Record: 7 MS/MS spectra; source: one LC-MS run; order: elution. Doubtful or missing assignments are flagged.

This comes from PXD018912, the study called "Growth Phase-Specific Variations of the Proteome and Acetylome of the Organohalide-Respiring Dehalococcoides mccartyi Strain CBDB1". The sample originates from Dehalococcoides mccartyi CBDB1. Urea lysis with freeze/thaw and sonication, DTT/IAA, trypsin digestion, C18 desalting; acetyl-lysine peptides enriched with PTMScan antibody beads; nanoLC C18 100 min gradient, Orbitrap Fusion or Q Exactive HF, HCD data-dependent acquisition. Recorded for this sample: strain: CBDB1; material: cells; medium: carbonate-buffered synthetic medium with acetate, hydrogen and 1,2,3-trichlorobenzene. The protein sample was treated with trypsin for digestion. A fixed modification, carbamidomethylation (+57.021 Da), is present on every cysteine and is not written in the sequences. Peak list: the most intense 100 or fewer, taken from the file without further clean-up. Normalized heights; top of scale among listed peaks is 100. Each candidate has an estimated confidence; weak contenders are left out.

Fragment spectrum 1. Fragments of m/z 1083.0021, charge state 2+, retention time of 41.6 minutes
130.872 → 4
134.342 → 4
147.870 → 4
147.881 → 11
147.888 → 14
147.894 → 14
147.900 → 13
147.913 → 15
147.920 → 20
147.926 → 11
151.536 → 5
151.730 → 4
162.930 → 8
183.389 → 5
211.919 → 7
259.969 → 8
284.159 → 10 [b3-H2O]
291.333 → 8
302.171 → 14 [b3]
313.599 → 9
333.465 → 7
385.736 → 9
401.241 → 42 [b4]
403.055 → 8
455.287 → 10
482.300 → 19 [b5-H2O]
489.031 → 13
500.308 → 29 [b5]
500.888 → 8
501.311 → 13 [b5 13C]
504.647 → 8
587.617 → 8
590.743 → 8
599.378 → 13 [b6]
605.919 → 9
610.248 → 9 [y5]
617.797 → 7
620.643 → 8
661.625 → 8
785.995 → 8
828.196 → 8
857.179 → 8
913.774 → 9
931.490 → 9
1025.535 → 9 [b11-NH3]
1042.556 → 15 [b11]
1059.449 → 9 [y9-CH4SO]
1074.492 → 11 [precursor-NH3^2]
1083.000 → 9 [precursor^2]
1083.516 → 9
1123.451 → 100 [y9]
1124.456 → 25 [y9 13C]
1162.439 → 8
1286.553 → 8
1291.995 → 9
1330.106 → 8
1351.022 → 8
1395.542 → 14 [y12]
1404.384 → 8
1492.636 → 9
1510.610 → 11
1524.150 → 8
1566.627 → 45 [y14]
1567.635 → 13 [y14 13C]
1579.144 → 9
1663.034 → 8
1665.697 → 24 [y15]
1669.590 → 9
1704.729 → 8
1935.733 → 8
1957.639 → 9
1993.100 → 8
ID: TSLVVVGNGSQPCQQNSDM[Oxidation]K (probable)
Modifications: oxidation on M19 | Calculated monoisotopic mass: 2163.9889 Da

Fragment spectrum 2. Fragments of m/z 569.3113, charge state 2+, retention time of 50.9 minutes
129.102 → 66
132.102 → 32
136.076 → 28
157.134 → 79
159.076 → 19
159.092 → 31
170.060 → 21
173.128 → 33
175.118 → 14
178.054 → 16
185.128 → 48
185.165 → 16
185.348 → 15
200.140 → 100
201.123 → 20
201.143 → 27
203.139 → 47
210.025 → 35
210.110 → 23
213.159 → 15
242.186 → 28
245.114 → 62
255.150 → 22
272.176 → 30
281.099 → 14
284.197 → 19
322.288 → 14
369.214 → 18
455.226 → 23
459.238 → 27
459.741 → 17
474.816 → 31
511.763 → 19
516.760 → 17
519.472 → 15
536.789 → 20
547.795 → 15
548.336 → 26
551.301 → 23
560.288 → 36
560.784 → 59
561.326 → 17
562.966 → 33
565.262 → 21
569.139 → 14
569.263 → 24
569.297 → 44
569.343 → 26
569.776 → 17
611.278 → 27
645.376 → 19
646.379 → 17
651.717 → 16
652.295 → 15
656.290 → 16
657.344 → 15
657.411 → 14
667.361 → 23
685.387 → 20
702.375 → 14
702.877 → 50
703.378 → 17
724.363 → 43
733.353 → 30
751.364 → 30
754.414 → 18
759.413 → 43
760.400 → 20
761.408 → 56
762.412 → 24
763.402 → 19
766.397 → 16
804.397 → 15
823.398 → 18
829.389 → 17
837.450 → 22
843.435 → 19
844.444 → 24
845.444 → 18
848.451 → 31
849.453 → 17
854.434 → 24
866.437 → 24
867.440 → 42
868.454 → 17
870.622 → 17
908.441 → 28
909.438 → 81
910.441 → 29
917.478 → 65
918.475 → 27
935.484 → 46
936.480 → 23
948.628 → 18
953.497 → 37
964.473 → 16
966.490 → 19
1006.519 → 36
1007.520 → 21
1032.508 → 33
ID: not identified

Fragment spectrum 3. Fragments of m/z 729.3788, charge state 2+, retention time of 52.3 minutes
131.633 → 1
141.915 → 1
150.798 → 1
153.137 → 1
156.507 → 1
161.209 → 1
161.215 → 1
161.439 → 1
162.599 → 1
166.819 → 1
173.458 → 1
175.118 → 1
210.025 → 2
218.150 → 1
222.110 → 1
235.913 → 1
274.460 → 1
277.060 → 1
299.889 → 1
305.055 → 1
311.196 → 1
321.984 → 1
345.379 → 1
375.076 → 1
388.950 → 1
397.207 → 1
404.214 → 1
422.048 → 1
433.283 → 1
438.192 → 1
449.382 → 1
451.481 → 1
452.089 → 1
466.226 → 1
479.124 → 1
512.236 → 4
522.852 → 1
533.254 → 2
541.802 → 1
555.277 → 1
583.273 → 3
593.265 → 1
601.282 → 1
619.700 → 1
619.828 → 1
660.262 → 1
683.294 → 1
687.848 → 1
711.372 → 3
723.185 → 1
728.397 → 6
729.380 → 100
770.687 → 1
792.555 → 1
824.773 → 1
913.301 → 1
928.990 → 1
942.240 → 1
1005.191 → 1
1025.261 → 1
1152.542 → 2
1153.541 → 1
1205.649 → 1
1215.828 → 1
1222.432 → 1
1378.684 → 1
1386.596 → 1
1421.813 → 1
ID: no peptide assigned

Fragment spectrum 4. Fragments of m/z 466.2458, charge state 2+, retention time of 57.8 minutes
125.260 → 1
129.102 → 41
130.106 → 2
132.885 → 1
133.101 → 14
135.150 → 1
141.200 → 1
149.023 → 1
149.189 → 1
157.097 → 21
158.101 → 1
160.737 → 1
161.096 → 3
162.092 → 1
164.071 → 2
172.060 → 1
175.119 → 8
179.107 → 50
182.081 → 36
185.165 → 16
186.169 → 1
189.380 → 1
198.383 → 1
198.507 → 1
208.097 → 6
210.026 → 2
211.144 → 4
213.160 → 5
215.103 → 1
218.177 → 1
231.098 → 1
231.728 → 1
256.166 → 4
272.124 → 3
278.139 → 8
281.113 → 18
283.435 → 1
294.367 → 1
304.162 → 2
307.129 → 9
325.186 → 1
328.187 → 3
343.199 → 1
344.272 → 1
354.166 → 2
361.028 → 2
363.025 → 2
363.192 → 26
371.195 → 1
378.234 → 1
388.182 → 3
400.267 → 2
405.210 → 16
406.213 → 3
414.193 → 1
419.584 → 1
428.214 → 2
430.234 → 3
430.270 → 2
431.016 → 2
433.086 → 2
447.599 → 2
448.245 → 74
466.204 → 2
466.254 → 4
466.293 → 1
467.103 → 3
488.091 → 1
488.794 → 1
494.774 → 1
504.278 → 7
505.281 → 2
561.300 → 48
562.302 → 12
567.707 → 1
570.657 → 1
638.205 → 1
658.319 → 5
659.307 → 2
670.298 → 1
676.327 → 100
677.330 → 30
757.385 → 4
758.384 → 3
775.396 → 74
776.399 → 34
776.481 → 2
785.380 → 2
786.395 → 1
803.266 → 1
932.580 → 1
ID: no reliable match

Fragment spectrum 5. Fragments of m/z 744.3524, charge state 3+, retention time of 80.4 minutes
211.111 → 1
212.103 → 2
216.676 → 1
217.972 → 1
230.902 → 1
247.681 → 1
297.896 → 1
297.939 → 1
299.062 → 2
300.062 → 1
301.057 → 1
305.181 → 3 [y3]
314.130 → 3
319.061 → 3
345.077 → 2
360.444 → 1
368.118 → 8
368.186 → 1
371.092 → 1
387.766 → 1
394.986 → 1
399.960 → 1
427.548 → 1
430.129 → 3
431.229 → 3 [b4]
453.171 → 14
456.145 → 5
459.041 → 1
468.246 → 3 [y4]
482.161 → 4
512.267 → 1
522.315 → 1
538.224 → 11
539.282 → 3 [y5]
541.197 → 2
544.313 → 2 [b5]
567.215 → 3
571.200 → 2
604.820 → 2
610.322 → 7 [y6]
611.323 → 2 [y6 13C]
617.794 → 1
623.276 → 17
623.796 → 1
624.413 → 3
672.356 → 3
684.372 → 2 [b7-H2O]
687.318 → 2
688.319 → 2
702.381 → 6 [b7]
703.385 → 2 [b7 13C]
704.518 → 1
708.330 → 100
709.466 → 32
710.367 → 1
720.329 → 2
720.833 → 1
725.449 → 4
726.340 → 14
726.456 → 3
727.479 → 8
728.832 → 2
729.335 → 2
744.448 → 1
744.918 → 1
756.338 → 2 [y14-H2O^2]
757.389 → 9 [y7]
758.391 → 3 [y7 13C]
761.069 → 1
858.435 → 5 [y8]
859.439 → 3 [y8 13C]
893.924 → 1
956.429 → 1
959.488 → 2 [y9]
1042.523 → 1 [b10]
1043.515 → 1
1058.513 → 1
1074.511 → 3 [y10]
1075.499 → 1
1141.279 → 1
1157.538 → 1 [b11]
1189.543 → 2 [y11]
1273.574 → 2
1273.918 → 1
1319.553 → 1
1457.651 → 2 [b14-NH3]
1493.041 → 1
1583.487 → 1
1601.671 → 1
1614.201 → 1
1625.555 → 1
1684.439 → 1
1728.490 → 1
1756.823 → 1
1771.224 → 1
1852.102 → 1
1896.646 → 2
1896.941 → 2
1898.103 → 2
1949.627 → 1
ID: LPGYLSAPNEDDTTFAAYASK (probable)
Modifications: none | Calculated monoisotopic mass: 2230.0430 Da

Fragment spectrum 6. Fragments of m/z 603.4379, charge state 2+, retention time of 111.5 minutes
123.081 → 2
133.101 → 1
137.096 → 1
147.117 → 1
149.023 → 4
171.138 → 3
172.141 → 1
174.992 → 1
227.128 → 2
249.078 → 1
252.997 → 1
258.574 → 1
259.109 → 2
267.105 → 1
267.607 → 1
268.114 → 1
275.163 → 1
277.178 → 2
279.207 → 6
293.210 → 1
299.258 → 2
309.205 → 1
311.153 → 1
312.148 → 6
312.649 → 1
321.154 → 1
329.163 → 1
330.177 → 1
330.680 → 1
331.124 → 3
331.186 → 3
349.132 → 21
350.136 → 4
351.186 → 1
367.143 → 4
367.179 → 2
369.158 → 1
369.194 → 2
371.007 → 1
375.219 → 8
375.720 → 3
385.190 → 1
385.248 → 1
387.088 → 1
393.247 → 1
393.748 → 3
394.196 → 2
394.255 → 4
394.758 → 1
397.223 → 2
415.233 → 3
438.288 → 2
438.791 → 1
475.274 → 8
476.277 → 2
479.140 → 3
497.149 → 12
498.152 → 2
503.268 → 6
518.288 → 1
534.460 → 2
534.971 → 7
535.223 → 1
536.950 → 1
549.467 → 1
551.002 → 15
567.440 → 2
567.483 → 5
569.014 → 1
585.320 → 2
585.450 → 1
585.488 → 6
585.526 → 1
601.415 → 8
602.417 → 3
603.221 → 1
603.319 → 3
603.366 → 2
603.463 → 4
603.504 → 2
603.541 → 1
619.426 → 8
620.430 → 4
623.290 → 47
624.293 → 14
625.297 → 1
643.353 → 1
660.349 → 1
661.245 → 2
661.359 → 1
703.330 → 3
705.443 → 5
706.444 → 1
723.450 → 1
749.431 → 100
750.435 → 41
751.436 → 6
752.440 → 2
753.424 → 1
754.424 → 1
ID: not identified

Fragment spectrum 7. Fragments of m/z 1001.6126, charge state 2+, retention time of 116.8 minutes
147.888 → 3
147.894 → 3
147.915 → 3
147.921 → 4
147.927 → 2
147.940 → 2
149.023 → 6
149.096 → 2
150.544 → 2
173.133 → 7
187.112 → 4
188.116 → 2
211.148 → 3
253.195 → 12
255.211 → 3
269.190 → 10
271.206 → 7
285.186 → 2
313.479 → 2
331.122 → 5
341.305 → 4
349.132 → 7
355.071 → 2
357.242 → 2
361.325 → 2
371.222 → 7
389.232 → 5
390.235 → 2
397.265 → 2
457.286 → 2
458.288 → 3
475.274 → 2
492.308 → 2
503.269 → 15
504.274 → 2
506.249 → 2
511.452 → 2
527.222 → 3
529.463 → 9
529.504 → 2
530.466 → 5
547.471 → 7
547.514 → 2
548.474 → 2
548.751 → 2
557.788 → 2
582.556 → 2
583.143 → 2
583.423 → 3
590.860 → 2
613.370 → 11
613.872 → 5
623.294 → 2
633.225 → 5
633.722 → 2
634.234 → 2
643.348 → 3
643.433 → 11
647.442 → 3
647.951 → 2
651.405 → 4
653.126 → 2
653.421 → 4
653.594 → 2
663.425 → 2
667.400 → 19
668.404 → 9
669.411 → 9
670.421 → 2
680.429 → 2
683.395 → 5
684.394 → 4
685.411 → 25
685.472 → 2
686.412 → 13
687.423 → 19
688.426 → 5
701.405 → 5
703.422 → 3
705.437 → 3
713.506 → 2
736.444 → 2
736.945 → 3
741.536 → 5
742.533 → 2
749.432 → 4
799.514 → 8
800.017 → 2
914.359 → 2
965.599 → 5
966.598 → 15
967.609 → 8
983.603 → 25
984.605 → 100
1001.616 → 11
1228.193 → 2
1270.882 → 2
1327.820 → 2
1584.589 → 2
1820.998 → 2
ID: unidentified